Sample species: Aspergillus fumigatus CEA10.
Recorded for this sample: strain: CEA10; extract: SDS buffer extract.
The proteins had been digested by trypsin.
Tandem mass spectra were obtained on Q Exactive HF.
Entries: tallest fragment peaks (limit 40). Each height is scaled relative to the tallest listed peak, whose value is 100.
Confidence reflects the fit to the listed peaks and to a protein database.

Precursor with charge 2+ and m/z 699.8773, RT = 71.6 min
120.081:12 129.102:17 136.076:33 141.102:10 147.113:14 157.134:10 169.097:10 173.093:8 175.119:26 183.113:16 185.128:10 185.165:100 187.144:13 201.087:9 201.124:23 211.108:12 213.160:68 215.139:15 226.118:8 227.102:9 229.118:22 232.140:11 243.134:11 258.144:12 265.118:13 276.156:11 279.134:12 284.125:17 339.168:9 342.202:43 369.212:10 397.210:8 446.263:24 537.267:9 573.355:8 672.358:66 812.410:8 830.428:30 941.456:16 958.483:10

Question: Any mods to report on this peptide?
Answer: Negative.

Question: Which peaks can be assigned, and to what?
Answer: {"y(1) +K": 147.113, "y(2) +E": 276.156, "y(4) +GI": 446.263, "y(6) +PE": 672.358, "y(8) +GT": 830.428, "y(9) +Q": 958.483, "b(2) +IV": 213.160, "b(3) +E": 342.202, "y(1)-H2O": 129.102, "y(2)-H2O": 258.144, "y(8)-H2O": 812.410, "y(9)-NH3": 941.456, "a(2)": 185.165, "VE-CO internal": 201.124, "VE-H2O internal": 211.108, "IE-CO internal": 215.139, "PE internal": 227.102, "VE internal": 229.118, "IE internal": 243.134, "PEG internal": 284.125, "PEGI internal": 397.210}

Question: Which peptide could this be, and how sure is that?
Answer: IVEVQGTPEGIEK
ID confidence: high

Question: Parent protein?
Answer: K Homology domain-containing protein (KXV57_003300, A0A229XX34), residues 176 to 188.

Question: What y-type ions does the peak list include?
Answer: y1, y2, y4, y6, y8 and y9.